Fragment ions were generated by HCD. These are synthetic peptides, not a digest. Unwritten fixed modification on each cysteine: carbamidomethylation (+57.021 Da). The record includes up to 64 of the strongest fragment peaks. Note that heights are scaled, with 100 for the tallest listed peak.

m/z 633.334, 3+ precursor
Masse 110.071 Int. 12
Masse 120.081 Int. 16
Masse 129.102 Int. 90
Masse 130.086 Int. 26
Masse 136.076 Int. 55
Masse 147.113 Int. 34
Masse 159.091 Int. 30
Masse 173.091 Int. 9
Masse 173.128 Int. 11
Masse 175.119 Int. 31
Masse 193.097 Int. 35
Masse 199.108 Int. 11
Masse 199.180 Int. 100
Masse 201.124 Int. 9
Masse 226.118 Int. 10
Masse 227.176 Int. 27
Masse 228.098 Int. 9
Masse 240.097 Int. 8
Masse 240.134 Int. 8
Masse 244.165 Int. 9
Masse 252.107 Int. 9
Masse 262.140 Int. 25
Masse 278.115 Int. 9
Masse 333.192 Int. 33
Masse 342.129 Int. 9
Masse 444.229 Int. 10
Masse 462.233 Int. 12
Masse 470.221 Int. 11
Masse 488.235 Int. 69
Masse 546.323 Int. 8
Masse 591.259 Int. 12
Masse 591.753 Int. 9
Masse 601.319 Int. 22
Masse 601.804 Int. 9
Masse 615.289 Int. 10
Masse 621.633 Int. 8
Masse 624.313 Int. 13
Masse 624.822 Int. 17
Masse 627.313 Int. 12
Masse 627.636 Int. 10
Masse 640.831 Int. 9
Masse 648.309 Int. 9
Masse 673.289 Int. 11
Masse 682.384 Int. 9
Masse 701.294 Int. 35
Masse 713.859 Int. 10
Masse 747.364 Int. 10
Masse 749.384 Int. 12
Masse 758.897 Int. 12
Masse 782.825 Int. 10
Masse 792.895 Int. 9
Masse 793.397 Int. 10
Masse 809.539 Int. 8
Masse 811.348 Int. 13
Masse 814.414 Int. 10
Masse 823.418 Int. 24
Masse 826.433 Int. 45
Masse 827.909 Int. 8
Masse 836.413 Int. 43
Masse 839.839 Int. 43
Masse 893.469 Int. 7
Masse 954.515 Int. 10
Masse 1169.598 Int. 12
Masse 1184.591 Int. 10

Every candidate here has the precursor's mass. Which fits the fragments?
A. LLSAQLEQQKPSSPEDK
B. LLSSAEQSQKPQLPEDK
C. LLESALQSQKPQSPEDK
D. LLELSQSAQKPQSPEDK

Candidate B.

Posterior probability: 99%
Annotation: [(129.102, "y1-H2O"), (130.086, "y1-NH3"), (147.113, "y1"), (199.180, "a2"), (227.176, "b2"), (262.140, "y2"), (342.129, "internal PED"), (470.221, "y4-H2O"), (488.235, "y4"), (601.319, "b6"), (640.831, "b12-NH3 2+"), (713.859, "y12 2+"), (749.384, "y13 2+"), (792.895, "y14 2+"), (793.397, "y14 2+ isotope"), (826.433, "y7"), (827.909, "y15-NH3 2+"), (836.413, "y15 2+"), (954.515, "y8"), (1169.598, "b11")]